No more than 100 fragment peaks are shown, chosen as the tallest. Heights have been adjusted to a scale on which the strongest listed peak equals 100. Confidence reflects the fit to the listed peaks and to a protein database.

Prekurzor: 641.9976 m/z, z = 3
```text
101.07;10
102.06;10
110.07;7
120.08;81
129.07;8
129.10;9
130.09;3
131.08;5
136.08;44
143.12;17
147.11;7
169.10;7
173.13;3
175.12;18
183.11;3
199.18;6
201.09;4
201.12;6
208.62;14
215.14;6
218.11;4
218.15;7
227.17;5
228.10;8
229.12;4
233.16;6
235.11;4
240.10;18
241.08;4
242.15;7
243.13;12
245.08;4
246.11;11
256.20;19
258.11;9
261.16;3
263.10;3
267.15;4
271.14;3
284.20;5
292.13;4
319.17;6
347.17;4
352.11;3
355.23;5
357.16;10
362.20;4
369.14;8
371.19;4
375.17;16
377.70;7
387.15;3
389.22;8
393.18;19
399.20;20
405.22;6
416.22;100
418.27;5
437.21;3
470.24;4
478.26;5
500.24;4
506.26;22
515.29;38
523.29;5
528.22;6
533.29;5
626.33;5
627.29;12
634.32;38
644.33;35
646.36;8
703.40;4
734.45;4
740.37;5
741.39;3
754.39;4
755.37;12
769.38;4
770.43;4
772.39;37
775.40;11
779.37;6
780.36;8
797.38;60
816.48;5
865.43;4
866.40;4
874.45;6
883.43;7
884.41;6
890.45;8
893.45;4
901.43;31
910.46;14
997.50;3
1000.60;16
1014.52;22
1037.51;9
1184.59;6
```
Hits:
- (cam)-TSFIQYLLEQEVPGSR, likely, 70%
- another sequence or form, long shot, 30%
Measured neutral mass: 1922.971 Da
Matched peaks: 175.12 y1 | 319.17 y3 | 416.22 y4 | 208.62 y4 2+ | 515.29 y5 | 644.33 y6 | 772.39 y7 | 901.43 y8 | 1014.52 y9 | 246.11 b2 | 393.18 b3 | 506.26 b4 | 634.32 b5 | 797.38 b6 | 910.46 b7 | 399.20 y4-NH3 | 626.33 y6-H2O | 754.39 y7-H2O | 755.37 y7-NH3 | 377.70 y7-H2O 2+ | 883.43 y8-H2O | 884.41 y8-NH3 | 874.45 y15-H2O 2+ | 228.10 b2-H2O | 375.17 b3-H2O | 779.37 b6-H2O | 131.08 a1 | 218.11 a2 | 478.26 a4 | 769.38 a6 | 199.18 internal LL-CO | 201.12 internal EV-CO | 215.14 internal LE-CO | 227.17 internal LL | 229.12 internal EV | 233.16 internal FI-CO | 235.11 internal SF | 240.10 internal EQ-H2O | 242.15 internal IQ | 243.13 internal LE | 258.11 internal EQ | 261.16 internal FI | 292.13 internal QY | 369.14 internal EQE-H2O | 371.19 internal LEQ | 387.15 internal EQE | 389.22 internal FIQ | 405.22 internal IQY | 500.24 internal LEQE | 101.07 imm Q | 102.06 imm E | 120.08 imm F | 136.08 imm Y

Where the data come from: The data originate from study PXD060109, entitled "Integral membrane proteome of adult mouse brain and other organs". Sample organism: Mus musculus. Conditions of this sample: genotype: wild type; material: lung; extract: integral membrane fraction (carbonate-extracted); time: adult. The peptides come from proteins digested with trypsin.